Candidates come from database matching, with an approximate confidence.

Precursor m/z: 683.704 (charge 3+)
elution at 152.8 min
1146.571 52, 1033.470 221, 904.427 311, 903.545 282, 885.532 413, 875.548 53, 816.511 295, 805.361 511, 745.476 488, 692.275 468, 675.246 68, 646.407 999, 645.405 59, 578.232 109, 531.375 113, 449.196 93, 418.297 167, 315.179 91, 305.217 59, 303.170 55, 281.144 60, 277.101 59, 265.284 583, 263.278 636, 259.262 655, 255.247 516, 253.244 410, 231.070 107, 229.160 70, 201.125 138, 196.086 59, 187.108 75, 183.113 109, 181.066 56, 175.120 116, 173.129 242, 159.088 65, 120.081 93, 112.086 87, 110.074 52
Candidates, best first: {"[+304.2071]-ILDVASLEVLNEC[+57.0215]NR": "99%"}
PTMs: a TMTpro tag on the N-terminus and carbamidomethylation on C13
Elemental formula: C81[13C]7H150N22[15N]2O29S
Calculated monoisotopic mass: 2048.0897 Da
Share of listed intensity explained: 53%
Bonds covered: 13 of 14
Stretches of unproven order: C13-N14
Peak labels: 175.120: y1+, 449.196: y3+, 578.232: y4+, 692.275: y5+, 805.361: y6+, 904.427: y7+, 1033.470: y8+, 418.297: b1+, 531.375: b2+, 646.407: b3+, 745.476: b4+, 816.511: b5+, 903.545: b6+, 675.246: y5-NH3+, 885.532: b6-H2O+, 875.548: a6+, 112.086: imm(R-NH3)

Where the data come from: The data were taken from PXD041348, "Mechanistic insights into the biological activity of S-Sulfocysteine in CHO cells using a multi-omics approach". Sample source (organism): Cricetulus griseus. Experimental condition: run type: fraction series; strain: CHO-K1 GS; material: cells; extract: tryptic peptides, high pH reversed-phase fraction; fraction: fraction 3. The proteins were cleaved with trypsin. Analysis was carried out on timsTOF Pro.